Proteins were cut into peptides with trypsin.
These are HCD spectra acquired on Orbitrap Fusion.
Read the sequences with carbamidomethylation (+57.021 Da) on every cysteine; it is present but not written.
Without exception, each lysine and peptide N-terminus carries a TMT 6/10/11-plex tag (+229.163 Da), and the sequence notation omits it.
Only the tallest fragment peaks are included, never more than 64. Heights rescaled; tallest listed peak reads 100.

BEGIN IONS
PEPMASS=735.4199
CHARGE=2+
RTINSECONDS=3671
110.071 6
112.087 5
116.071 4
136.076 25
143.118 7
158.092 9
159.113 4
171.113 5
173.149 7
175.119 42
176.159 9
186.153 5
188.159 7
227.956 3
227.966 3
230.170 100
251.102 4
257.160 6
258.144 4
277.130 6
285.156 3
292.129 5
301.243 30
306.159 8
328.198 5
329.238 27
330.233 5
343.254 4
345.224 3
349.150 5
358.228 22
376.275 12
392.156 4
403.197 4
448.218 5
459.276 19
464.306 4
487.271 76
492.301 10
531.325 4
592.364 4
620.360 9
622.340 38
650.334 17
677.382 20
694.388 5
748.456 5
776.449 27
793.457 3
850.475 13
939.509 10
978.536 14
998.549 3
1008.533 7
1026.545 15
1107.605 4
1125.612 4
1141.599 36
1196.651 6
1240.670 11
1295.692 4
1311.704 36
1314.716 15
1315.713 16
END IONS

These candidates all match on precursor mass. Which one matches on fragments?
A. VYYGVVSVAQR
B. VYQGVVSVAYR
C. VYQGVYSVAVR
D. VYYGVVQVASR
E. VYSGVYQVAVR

It's C: VYQGVYSVAVR. Matched b and y fragment ions: 5 for A, 11 for B, 17 for C, 5 for D and 9 for E.

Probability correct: 99%
Ion assignments: {"cleaved tag": 230.170, "y(1)": 175.119, "y(10)": 1141.599, "a(1)": 301.243, "b(5)": 776.449, "b(1)": 329.238, "immonium Y": 136.076, "b(4)": 677.382, "b(7)": 1026.545, "y(9)": 978.536, "y(8)": 850.475, "b(2)": 492.301, "b(6)": 939.509, "b(3)": 620.360, "y(1)-NH3": 158.092, "b(7)-H2O": 1008.533, "internal VA-CO": 143.118, "y(2)-NH3": 257.160, "b(9)": 1196.651, "y(6)": 694.388, "a(5)": 748.456, "internal YQGV": 448.218, "internal VA": 171.113, "y(3)-NH3": 328.198, "internal YQ": 292.129, "internal YQG": 349.150, "immonium R-NH3": 112.087, "b(8)": 1125.612, "a(3)": 592.364, "y(5)": 531.325, "a(2)": 464.306, "internal SVA": 258.144, "b(8)-H2O": 1107.605, "internal YS": 251.102, "y(7)": 793.457, "y(3)": 345.224, "a(7)": 998.549, "internal QGV": 285.156}